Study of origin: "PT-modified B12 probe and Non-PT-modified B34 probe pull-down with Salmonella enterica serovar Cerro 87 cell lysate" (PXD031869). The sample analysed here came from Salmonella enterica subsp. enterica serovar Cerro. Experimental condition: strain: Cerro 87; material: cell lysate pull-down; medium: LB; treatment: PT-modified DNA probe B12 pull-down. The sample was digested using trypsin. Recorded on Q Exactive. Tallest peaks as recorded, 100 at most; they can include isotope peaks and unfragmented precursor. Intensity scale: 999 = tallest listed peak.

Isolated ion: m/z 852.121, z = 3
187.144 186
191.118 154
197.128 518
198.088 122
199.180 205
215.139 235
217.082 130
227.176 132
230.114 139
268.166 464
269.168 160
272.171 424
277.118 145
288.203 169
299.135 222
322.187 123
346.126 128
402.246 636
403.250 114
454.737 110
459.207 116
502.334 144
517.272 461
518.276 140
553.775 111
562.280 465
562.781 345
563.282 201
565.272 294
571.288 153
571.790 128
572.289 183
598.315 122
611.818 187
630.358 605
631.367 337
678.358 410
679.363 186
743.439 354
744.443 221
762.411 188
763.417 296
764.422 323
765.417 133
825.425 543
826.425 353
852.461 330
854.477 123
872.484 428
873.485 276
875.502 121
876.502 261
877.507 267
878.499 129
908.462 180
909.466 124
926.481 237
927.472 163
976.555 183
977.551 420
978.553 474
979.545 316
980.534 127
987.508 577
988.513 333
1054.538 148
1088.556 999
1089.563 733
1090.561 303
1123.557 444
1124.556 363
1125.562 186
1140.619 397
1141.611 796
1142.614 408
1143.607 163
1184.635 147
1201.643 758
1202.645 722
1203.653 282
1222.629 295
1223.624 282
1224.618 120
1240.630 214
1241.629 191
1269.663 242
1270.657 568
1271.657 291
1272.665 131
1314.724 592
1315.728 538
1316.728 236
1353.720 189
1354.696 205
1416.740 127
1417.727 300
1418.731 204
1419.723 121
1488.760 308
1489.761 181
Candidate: IAHGGELFTQSVIITDEIIDNIR
How sure: 99%
Mods: none | Formula: C113H184N30O37 | Intensity explained: 63% | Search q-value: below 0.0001 | Observed mass: 2553.341 Da
Explained peaks: 187.144 int IT-CO, 197.128 int IT-H2O, 199.180 int II-CO, 215.139 int IT, 217.082 int TD, 227.176 int II, 230.114 int TQ, 288.203 y2, 322.187 b3, 346.126 int TDE, 402.246 y3, 403.250 y3 M+1, 454.737 b9-H2O++, 459.207 int ITDE, 517.272 y4, 518.276 y4 M+1, 562.280 b11-H2O++, 562.781 b11-H2O++ M+1, 563.282 b11-H2O++ M+2, 565.272 b6, 571.288 b11++, 571.790 b11++ M+1, 611.818 b12-H2O++, 630.358 y5, 631.367 y5 M+1, 678.358 b7, 679.363 b7 M+1, 743.439 y6, 744.443 y6 M+1, 825.425 b8, 826.425 b8 M+1, 854.477 y7-H2O, 872.484 y7, 873.485 y7 M+1, 908.462 b9-H2O, 909.466 b9-H2O M+1, 926.481 b9, 987.508 y8, 988.513 y8 M+1, 1054.538 b10, 1088.556 y9, 1089.563 y9 M+1, 1090.561 y9 M+2, 1123.557 b11-H2O, 1124.556 b11-H2O M+1, 1125.562 b11-H2O M+2, 1201.643 y10, 1202.645 y10 M+1, 1203.653 y10 M+2, 1222.629 b12-H2O, 1223.624 b12-H2O M+1, 1224.618 b12-H2O M+2, 1240.630 b12, 1241.629 b12 M+1, 1314.724 y11, 1315.728 y11 M+1, 1316.728 y11 M+2, 1353.720 b13